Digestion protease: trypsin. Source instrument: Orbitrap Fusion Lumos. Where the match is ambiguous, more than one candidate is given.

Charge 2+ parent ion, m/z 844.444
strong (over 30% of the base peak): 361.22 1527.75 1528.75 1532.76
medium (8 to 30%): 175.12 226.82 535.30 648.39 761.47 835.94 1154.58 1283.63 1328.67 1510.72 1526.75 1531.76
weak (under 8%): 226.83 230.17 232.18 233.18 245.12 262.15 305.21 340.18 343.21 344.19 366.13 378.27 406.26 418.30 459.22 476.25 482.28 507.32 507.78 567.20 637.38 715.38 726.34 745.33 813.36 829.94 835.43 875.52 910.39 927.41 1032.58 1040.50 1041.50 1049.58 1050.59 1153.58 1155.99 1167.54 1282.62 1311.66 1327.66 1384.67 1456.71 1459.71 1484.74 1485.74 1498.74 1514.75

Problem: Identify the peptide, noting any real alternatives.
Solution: [+304.2071]-TELLNSSYDVSR
Chance of being right: 99%

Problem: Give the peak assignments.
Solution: 361.22: y3, 648.39: b3, 835.94: precursor-NH3^2, 535.30: b2, 761.47: b4, 175.12: y1, 1041.50: y9 isotope, 875.52: b5, 406.26: b1, 927.41: y8, 1040.50: y9, 1327.66: b9, 305.21: cleaved tag, 245.12: y2-NH3, 1153.58: y10, 262.15: y2, 378.27: a1, 1282.62: y11, 813.36: y7, 344.19: y3-NH3, 1050.59: b7 isotope, 476.25: y4, 910.39: y8-NH3, 366.13: int. SYD, 1049.58: b7, 459.22: y4-NH3, 835.43: precursor-H2O^2, 726.34: y6, 343.21: y3-H2O, 507.32: a2